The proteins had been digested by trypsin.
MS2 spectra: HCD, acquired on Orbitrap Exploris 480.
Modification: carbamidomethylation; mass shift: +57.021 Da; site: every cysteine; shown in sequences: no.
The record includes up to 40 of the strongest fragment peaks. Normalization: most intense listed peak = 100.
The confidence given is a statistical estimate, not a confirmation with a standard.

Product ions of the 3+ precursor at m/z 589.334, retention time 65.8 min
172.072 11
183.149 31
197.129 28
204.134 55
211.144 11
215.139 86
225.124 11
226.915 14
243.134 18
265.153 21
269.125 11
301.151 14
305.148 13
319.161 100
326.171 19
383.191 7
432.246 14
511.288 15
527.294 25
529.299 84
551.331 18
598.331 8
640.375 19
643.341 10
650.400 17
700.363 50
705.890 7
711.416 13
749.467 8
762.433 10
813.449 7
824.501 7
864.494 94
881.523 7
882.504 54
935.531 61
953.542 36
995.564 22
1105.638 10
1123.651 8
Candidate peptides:
1) ELLGRVVDALGNPIDGK (near certain)
Elemental formula: C77H132N22O25
Intensity explained: 85%
Bond coverage: 10 of 16
Observed mass: 1764.980 Da
Peptide ends: one end was not made by the enzyme
Order taken from the database: E1-L2, G4-D8, G16-K17
What each peak is: [(204.134, "y2"), (319.161, "y3"), (432.246, "y4"), (529.299, "y5"), (265.153, "y5^2"), (643.341, "y6"), (700.363, "y7"), (813.449, "y8"), (705.890, "y14^2"), (762.433, "y15^2"), (243.134, "b2"), (882.504, "b8"), (953.542, "b9"), (1123.651, "b11"), (301.151, "y3-H2O"), (511.288, "y5-H2O"), (225.124, "b2-H2O"), (551.331, "b5-H2O"), (650.400, "b6-H2O"), (749.467, "b7-H2O"), (864.494, "b8-H2O"), (935.531, "b9-H2O"), (1105.638, "b11-H2O"), (215.139, "a2"), (172.072, "internal GN"), (183.149, "internal PI-CO"), (211.144, "internal PI"), (269.125, "internal GNP"), (326.171, "internal PID"), (383.191, "internal PIDG")]